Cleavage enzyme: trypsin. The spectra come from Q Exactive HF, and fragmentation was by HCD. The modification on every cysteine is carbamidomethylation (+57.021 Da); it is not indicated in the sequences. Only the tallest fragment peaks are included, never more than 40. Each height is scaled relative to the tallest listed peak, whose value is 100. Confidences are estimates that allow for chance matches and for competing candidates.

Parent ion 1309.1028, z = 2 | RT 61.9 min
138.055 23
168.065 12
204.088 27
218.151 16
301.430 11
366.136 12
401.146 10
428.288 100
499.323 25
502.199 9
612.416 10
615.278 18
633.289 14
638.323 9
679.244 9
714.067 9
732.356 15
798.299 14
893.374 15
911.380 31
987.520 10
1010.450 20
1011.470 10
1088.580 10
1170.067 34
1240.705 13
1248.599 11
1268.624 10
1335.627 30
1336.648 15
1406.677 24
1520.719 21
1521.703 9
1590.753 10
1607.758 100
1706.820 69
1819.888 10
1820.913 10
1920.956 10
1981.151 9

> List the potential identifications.
YDPSSM(+15.99)TIVSNASCTTNCLAPLAK
Match confidence: very strong, 99%

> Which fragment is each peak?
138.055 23 none
168.065 12 none
204.088 27 none
218.151 16 y2+
301.430 11 none
366.136 12 none
401.146 10 none
428.288 100 y4+
499.323 25 y5+
502.199 9 none
612.416 10 y6+
615.278 18 none
633.289 14 PSSM(+15.99)TI internal
638.323 9 none
679.244 9 b6-H2O+
714.067 9 none
732.356 15 none
798.299 14 b7+
893.374 15 b8-H2O+
911.380 31 b8+
987.520 10 y9+
1010.450 20 b9+
1011.470 10 none
1088.580 10 y10+
1170.067 34 y22++
1240.705 13 none
1248.599 11 y11+
1268.624 10 none
1335.627 30 y12+
1336.648 15 none
1406.677 24 y13+
1520.719 21 y14+
1521.703 9 none
1590.753 10 y15-NH3+
1607.758 100 y15+
1706.820 69 y16+
1819.888 10 y17+
1820.913 10 none
1920.956 10 y18+
1981.151 9 none

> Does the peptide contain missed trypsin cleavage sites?
None were missed.